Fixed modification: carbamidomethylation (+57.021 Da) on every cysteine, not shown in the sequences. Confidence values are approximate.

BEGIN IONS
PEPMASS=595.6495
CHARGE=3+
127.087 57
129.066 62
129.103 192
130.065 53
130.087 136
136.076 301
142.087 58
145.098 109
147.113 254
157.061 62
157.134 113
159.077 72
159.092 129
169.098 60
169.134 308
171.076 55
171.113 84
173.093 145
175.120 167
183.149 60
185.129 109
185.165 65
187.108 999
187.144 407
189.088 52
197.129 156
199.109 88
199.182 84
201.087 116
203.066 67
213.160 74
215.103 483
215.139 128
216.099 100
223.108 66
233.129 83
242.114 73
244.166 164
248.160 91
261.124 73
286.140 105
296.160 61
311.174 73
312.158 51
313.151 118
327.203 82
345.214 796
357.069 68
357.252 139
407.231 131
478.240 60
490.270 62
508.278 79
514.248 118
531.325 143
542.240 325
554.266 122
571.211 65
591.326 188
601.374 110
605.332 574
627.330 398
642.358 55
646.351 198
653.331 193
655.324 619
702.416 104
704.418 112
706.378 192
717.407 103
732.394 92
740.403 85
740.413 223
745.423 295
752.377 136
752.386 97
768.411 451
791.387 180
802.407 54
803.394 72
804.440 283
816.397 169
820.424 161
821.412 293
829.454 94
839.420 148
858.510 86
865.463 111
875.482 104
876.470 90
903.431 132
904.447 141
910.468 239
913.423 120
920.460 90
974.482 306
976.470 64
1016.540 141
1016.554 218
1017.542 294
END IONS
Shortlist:
1) IGSM(+15.99)HLLPVNTPYPTK isolated at M+1 (confidence 0.85)
2) IGSM(+15.99)HLLPVN(+0.98)TPYPTK (confidence 0.05)
Either deamidation, or the instrument picked a heavier isotope.
Modified residues: oxidation on M4 | Monoisotopic mass: 1782.9338 Da | Bonds covered: 12 of 15 | Species: Sordaria macrospora | Precursor neutral mass: 1783.927 Da (M+1 peak)
Explained peaks for the first candidate:
y1-H2O: 129.10
y1-NH3: 130.09
Y immonium: 136.08
y1: 147.11
b2: 171.11
y2: 248.16
internal PVN: 311.17
internal NTP: 313.15
y3-H2O: 327.20
y3: 345.21
b5-CH4SO: 478.24
y4-H2O: 490.27
y4: 508.28
a5: 514.25
b5: 542.24
b6-CH4SO: 591.33
y5: 605.33
a6: 627.33
b6: 655.32
y6: 706.38
a7: 740.41
b7: 768.41
y7-H2O: 802.41
y7-NH3: 803.39
y7: 820.42
b8: 865.46
y9: 1016.54
y9 isotope: 1017.54

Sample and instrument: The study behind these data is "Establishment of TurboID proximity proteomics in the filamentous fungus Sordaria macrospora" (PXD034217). Taxonomy: Sordaria macrospora. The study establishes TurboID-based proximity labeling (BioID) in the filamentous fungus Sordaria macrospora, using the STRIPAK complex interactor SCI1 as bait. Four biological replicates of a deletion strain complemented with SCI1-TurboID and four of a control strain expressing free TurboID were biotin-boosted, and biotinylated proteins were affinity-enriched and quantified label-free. Mycelium ground in liquid nitrogen, lysed, SDS-denatured; biotinylated proteins enriched on Strep-Tactin Sepharose, short SDS-PAGE, in-gel trypsin digest, C18 StageTips; nanoLC C18 50 cm, Q Exactive HF, HCD, label-free quantification (MaxQuant). enzyme=trypsin. For these measurements the instrument was Q Exactive HF. Fragment m/z values are singly charged equivalents where a charge could be assigned, and as recorded otherwise.